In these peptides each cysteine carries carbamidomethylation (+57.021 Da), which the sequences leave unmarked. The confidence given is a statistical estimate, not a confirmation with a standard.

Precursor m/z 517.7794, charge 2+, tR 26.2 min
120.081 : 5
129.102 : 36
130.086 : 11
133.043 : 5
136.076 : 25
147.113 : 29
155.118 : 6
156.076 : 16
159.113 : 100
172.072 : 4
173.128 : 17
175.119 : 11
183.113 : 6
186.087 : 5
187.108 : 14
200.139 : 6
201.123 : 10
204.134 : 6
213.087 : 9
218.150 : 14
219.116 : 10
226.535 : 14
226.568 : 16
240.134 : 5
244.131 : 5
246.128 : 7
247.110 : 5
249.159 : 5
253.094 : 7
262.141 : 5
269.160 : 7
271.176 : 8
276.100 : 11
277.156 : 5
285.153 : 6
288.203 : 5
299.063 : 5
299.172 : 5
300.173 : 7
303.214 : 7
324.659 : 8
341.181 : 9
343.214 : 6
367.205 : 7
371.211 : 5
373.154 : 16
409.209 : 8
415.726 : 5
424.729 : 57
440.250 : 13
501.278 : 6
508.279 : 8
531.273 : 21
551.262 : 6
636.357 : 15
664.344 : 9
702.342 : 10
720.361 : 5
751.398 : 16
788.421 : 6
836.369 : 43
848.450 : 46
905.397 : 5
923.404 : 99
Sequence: SVPDKVFDK
Certainty: 0.99
Formula: C47H75N11O15 | Precursor mass error: -0.2 ppm | Bonds covered: 6 of 8 | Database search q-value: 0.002 | Species: Fervidobacterium changbaicum | Neutral mass: 1033.544 Da | Order taken from the database: S1-V2, D4-K5
Fragment ions: {"a(2)": 159.113, "y(7)++": 424.729, "y(7)": 848.450, "y(1)-H2O": 129.102, "y(1)": 147.113, "y(6)": 751.398, "b(2)": 187.108, "int(VPDK)": 440.250, "y(1)-NH3": 130.086, "int(PDKVFD)": 702.342, "int(PDK)": 341.181, "y(3)": 409.209, "y(4)": 508.279, "y(4)-NH3++": 246.128, "y(2)": 262.141, "y(2)-H2O": 244.131, "imm(F)": 120.081, "y(7)-H2O++": 415.726}

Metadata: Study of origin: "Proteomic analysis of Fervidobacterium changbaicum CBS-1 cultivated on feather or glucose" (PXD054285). The sample was obtained from Fervidobacterium changbaicum. Conditions of this sample: strain: CBS-1; genome: CP026721. The enzyme used for digestion was trypsin. The data come from Orbitrap Exploris 480.